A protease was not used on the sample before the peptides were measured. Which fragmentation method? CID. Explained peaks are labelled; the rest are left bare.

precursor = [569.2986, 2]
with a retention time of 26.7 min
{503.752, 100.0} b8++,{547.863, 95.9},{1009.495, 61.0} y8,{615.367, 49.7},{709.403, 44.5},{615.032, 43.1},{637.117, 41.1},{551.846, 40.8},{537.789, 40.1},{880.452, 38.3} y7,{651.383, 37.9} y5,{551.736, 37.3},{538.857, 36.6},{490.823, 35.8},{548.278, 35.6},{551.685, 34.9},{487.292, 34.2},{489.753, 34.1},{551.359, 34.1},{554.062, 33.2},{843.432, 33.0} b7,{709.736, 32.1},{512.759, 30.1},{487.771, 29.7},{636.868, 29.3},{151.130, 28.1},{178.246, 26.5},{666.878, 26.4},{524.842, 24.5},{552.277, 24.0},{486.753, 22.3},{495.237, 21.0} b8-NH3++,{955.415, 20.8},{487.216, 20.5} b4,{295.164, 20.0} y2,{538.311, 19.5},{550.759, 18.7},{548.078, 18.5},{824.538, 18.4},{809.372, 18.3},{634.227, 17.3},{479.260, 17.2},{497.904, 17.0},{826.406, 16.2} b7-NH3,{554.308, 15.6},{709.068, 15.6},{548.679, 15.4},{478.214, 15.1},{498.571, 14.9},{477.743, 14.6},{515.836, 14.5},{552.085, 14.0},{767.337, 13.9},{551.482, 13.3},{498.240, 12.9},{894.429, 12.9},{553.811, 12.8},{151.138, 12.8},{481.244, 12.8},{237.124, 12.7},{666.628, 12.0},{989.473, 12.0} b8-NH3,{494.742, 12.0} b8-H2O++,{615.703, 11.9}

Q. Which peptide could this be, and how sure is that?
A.
1. KENDRSLYI (prob. 99%)

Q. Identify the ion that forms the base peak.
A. m/z 503.752 represents b8++, namely the first 8 residues (KENDRSLY), charge 2+.

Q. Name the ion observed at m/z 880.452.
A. At m/z 880.452: y7, corresponding to the last 7 residues (NDRSLYI), charge 1+.

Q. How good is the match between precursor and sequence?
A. Calc. m/z 569.2986, error +0.1 ppm.